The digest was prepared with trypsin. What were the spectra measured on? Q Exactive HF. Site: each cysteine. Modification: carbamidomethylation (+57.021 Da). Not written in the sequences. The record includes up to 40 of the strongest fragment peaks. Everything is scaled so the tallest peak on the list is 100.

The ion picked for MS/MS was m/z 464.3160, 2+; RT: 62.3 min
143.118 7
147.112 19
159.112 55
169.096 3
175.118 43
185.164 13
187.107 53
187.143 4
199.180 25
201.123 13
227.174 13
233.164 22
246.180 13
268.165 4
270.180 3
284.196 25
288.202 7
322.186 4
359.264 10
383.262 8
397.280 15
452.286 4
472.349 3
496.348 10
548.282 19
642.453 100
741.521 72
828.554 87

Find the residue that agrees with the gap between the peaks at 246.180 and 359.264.
Delta = 113.084; match: leucine or isoleucine (L/I) (residue mass 113.084).

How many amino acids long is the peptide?
Peptide length = 9 residues.

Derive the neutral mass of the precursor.
Computed: 926.617 Da. Method: (m/z − 1.00728) × 2.

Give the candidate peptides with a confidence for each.
- VSVGLLLVK	near certain, 99%

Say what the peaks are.
147.112  y1
159.112  a2
169.096  b2-H2O
187.107  b2
199.180  internal LL-CO
227.174  internal LL
246.180  y2
268.165  b3-H2O
270.180  internal VGL
284.196  internal GLL
359.264  y3
383.262  internal VGLL
397.280  internal GLLL
472.349  y4
642.453  y6
741.521  y7
828.554  y8